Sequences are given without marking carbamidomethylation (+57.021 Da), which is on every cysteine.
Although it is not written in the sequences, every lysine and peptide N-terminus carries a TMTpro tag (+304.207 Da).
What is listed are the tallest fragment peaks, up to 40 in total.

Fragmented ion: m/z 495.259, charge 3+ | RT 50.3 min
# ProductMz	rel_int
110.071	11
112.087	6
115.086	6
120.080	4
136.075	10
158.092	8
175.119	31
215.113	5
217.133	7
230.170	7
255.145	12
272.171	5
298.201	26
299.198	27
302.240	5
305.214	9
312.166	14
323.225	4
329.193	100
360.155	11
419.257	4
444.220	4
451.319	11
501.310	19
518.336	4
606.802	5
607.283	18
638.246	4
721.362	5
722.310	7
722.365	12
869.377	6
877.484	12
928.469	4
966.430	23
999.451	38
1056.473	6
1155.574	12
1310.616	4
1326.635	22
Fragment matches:
- y1 +R, 175.119
- y2 +P, 272.171
- y3 +G, 329.193
- y4 +N(deam), 444.220
- y5 +Y, 607.283
- y6 +D, 722.310
- y7 +F, 869.377
- y8 +P, 966.430
- b2 +GR, 518.336
- b5 +PFD, 877.484
- b7 +YN(deam), 1155.574
- b8++ +G, 606.802
- y1-NH3, 158.092
- y2-NH3, 255.145
- y3-NH3, 312.166
- b2-NH3, 501.310
- int(PFD), 360.155
- int(PFDYN(deam)), 638.246
- imm R-NH3, 112.087
- imm F, 120.080
- imm Y, 136.075
- tag ion, 305.214
Putative peptide: GRPFDYN(deam)GPR (prob. 99%)
PTMs: deamidation on N7; Molecular formula: C60[13C]7H99N17[15N]2O19; Calculated monoisotopic mass: 1482.7540 Da; Explained intensity: 62%; Backbone bonds with an ion: 8 of 9; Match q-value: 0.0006; Species: Mus musculus; Precursor neutral mass: 1482.755 Da; Residues the ladder does not order: G1-R2

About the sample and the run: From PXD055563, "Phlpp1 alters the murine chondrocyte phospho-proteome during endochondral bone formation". Species of origin: Mus musculus. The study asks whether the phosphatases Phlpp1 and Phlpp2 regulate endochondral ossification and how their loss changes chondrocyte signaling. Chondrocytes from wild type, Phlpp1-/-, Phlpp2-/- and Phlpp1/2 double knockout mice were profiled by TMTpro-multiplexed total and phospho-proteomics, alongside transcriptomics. Conditions of this sample: material: chondrocytes; extract: total protein (unenriched); fraction: 11. Proteolysis was carried out with trypsin. The mass spectrometer was Orbitrap Fusion Lumos.